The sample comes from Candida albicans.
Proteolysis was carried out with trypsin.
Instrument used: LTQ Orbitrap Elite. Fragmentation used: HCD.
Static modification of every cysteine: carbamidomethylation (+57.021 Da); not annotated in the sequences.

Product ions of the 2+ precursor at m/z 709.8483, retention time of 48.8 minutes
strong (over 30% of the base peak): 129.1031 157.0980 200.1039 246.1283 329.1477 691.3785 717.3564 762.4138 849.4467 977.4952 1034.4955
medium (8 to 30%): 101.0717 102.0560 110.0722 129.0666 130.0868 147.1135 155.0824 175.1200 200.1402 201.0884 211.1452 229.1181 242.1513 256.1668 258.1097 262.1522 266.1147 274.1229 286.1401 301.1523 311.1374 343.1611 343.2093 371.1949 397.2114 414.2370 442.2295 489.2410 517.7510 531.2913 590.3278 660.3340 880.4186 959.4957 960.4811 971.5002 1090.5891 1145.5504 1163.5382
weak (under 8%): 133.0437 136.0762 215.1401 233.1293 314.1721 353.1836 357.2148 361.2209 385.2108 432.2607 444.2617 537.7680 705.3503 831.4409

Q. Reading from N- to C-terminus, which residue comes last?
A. The residue is arginine (R).

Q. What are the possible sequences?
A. VGVEGPYGESTPAR (good)

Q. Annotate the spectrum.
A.
175.1200	y1
343.2093	y3
444.2617	y4
531.2913	y5
660.3340	y6
717.3564	y7
880.4186	y8
489.2410	y9++
1034.4955	y10
517.7510	y10++
1163.5382	y11
157.0980	b2
256.1668	b3
385.2108	b4
442.2295	b5
129.1031	a2
357.2148	a4
414.2370	a5
286.1401	int GVE
343.1611	int GVEG
102.0560	imm(E)
136.0762	imm(Y)
Probable second peptide in the scan: AGAELQSATSAAVSR, 2+, precursor 709.87. Ions: b2 129.0666, b3 200.1039, y2 262.1522, b4 329.1477, y3 361.2209, y4 432.2607, y6 590.3278, y7 691.3785, y8 762.4138, y9 849.4467, y11 1090.5891